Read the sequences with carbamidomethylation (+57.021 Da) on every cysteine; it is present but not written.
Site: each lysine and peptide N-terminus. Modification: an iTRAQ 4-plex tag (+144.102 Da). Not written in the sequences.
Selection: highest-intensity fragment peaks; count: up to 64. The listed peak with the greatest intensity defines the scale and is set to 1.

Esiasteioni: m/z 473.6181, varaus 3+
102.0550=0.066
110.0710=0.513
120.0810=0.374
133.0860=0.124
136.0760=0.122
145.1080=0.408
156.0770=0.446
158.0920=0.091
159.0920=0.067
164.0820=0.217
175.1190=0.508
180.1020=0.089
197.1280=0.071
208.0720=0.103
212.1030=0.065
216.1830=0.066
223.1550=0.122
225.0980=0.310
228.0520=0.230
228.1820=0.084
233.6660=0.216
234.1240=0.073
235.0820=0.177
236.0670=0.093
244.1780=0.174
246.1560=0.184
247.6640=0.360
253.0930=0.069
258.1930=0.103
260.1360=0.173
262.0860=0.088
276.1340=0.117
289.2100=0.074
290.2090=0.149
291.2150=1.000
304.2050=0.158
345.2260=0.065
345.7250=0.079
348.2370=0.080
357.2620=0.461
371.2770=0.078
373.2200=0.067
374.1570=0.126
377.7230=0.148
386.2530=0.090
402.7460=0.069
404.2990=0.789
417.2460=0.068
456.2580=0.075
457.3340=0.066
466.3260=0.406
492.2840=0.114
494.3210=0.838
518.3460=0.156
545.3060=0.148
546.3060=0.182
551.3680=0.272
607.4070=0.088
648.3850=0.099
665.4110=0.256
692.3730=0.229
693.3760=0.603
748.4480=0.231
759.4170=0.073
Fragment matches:
291.2150  y1+ +K
404.2990  y2+ +L
551.3680  y3+ +F
665.4110  y4+ +N
244.1780  b1+ +V
357.2620  b2+ +I
494.3210  b3+ +H
247.6640  b3++
607.4070  b4+ +I
304.2050  b4++
377.7230  b5++ +M[+15.9949]
648.3850  y4-NH3+
748.4480  y5-CH4SO+
216.1830  a1+
466.3260  a3+
262.0860  int M[+15.9949]N
110.0710  Imm-H
120.0810  Imm-F
145.1080  cleaved tag
Peptide: VIHIM[+15.9949]NFLK [confident]
Formula: C61[13C]6H111N15[15N]2O14S
Mass error: -2.4 ppm
Cleavages seen: 8 of 8
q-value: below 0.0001
From protein: Cystatin E2 (Cstdc2, Q9D264)
Residues: 60-68
Organism: Mus musculus
Residues whose order the peaks leave open: none

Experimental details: Organism(s): Mus musculus. Cmtm4 knockout mice made by CRISPR-Cas9 show male infertility. Sperm proteins from pooled knockout and wild-type mice were compared by iTRAQ-labelled quantitative proteomics. Digestion: trypsin. Instrument of acquisition: Q Exactive.